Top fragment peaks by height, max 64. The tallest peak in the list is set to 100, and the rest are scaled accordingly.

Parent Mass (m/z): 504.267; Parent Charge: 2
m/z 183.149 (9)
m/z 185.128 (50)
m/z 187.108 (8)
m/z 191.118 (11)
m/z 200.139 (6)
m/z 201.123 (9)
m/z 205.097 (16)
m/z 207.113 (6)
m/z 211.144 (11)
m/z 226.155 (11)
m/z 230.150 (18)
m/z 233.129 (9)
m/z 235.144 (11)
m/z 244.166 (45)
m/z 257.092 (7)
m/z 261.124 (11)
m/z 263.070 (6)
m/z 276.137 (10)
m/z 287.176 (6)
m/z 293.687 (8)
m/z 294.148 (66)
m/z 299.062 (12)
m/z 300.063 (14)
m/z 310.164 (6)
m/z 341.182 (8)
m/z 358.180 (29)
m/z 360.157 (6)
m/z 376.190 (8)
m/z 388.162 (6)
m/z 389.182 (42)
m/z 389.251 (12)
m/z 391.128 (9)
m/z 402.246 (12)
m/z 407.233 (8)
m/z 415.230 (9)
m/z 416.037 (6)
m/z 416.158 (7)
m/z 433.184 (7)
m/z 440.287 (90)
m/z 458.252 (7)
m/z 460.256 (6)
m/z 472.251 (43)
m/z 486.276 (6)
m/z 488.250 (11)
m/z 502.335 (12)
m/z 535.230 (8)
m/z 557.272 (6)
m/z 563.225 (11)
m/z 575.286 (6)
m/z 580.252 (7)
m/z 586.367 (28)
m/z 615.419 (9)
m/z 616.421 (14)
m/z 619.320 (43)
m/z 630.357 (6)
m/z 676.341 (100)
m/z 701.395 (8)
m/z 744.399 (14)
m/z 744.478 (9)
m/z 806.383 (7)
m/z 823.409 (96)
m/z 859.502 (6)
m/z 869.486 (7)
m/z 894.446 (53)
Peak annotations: y2 at 244.166, y4 at 415.230, y5 at 472.251, y6 at 619.320, y6++ at 310.164, y7 at 676.341, y8 at 823.409, y9 at 894.446, b2 at 185.128, y2-H2O at 226.155, y3-NH3 at 341.182, y8-NH3 at 806.383, internal FG at 205.097, internal AFG at 276.137
Shortlist: {"IAFGFGGNPK": 0.99}
Monoisotopic mass: 1006.5236 Da | Observed mass: 1006.519 Da | Order not shown by the fragments: G7-N8, P9-K10
Apparently also in the isolation window: M[+15.9949]DQLITLR (2+, m/z 503.27): b2 at 263.070, y3 at 389.251, b3 at 391.128, y4 at 502.335, y5 at 615.419

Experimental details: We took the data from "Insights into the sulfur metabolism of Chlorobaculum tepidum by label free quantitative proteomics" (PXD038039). The origin of the sample is Chlorobaculum tepidum TLS. Experimental condition: material: whole cell lysate; time: 40 hours post incubation. The sample was digested using trypsin. Fragmentation | HCD.